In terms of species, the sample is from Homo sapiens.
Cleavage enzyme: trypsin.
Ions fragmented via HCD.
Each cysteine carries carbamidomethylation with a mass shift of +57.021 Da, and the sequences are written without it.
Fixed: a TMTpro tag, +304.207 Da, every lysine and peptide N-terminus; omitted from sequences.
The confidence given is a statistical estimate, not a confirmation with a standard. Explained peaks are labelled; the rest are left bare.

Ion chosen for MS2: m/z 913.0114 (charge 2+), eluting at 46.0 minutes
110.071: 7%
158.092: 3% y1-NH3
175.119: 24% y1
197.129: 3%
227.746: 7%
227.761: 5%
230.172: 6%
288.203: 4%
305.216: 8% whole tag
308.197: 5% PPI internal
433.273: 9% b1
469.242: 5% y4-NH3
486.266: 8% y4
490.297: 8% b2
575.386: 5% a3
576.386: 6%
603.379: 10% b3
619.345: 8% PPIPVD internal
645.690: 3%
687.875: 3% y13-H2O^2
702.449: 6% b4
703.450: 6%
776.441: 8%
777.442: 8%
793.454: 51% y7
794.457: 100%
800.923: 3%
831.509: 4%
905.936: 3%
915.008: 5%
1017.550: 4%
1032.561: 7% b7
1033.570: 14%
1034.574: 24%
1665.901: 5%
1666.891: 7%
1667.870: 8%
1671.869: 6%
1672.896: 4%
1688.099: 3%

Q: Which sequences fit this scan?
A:
1) QGIVQSDPPIPVDR (confidence 99%)